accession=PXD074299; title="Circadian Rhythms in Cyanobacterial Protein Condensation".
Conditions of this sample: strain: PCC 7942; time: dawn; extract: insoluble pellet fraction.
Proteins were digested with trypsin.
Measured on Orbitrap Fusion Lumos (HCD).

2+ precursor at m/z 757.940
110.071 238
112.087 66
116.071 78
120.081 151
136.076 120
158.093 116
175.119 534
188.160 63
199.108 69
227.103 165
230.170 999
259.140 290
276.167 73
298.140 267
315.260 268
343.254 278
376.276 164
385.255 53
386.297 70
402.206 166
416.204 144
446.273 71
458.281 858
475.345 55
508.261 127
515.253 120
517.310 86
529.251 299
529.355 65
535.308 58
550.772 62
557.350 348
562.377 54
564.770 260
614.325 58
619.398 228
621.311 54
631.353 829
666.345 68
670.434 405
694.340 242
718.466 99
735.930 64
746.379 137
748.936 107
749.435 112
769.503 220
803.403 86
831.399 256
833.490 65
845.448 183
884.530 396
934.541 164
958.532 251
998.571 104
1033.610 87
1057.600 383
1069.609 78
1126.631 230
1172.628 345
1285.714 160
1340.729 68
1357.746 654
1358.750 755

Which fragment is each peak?
- cleaved tag, 230.170
- b2, 458.281
- y6, 631.353
- y1, 175.119
- b4, 670.434
- b6, 884.530
- y10, 1057.600
- b3, 557.350
- y11, 1172.628
- y2-NH3, 259.140
- b1, 343.254
- a1, 315.260
- y9, 958.532
- b9, 1126.631
- b5, 769.503
- y8, 845.448
- y7, 746.379
- y1-NH3, 158.093
- parent-NH3 2+, 749.435
- parent-H2O 2+, 748.936
- b7, 998.571
- y5, 517.310
- b8, 1069.609
- y2, 276.167
- y4, 446.273
- immonium R-NH3, 112.087
- a3, 529.355
- y6-NH3, 614.325

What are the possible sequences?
{"[+229.1629]-LDVLVN[+0.9840]NAGITR": "almost certain, 99%"}

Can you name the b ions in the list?
b1, b2, b3, b4, b5, b6, b7, b8 and b9.

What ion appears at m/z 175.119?
m/z 175.119 is due to y1, that is, the last residue (R), charge 1+.

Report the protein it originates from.
3-oxoacyl-[acyl-carrier-protein] reductase (Synpcc7942_0684, Q31QF3), residues 87 to 98.